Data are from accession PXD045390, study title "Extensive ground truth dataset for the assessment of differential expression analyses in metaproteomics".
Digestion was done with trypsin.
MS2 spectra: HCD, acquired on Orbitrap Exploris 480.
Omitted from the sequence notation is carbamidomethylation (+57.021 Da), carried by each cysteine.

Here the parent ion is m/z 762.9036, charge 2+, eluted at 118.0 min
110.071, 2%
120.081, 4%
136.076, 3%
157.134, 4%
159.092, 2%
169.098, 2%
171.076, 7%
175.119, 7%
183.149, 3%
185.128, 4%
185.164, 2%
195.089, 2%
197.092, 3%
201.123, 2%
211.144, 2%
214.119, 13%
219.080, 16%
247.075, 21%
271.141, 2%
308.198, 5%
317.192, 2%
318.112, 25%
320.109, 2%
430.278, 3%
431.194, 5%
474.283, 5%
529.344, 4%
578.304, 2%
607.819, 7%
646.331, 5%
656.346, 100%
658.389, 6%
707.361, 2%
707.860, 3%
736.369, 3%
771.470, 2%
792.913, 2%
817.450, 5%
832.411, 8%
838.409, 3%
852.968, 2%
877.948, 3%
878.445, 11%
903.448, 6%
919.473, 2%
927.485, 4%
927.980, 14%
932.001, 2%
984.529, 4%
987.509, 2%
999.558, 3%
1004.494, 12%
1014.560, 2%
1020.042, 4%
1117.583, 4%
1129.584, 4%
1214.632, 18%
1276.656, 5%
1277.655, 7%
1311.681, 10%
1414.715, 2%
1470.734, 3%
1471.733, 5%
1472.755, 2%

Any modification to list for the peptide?
Modifications to report: none.

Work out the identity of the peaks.
175.119 y1 +R; 474.283 y3 +LW; 646.331 y5 +GD; 832.411 y6 +W; 903.448 y7 +A; 1004.494 y8 +T; 1117.583 y9 +I; 1214.632 y10 +P; 607.819 y10++; 1311.681 y11 +P; 656.346 y11++; 214.119 b2 +VN; 197.092 b2-NH3; 919.473 b9-NH3; 183.149 PI-CO internal; 211.144 PI internal; 308.198 PPI internal; 159.092 immonium W

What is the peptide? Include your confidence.
VNPPITAWGDLWR (prob. 0.99)
Probable second peptide in the scan: DMAIVGNIGHFDNEIEVAALR/3 at m/z 762.05, with 247.075 b2; 318.112 b3; 430.278 y4; 431.194 b4; 529.344 y5; 658.389 y6; 771.470 y7; 1014.560 y9; 1129.584 y10; 1276.656 y11; 1470.734 y13